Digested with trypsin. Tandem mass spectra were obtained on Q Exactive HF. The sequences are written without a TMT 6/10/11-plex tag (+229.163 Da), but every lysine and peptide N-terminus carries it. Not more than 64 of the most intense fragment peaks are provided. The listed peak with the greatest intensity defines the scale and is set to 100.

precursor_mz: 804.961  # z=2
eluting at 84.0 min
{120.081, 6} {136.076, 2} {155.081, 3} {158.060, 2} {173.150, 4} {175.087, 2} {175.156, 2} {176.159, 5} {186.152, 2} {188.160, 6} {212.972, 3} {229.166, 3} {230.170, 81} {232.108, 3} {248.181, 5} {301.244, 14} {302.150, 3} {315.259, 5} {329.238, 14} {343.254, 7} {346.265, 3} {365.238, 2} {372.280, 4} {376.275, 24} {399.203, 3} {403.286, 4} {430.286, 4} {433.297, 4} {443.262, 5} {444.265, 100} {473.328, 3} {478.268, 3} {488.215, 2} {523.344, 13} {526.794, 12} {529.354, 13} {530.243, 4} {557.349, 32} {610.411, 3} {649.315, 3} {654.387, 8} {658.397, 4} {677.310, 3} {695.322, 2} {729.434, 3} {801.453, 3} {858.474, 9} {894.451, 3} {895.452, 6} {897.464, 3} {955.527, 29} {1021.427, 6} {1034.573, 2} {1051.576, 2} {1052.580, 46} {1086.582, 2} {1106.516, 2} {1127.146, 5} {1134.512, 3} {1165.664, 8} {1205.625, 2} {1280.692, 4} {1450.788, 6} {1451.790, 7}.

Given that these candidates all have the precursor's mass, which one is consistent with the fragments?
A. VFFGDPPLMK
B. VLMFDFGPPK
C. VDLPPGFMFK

VDLPPGFMFK, candidate C. A count of matched b and y ions gives 3 for A, 4 for B and 14 for C.

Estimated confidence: very strong
Peak identities: 120.081: Imm-F | 155.081: int(PG) | 230.170: tag ion | 301.244: a1 | 302.150: int(PGF) | 329.238: b1 | 376.275: y1 | 399.203: int(PPGF) | 444.265: b2 | 478.268: y6²⁺ | 523.344: y2 | 526.794: y7²⁺ | 529.354: a3 | 530.243: int(PPGFM) | 557.349: b3 | 654.387: y3 | 677.310: int(PPGFMF) | 801.453: y4 | 858.474: y5 | 1052.580: y7 | 1086.582: b8 | 1165.664: y8 | 1280.692: y9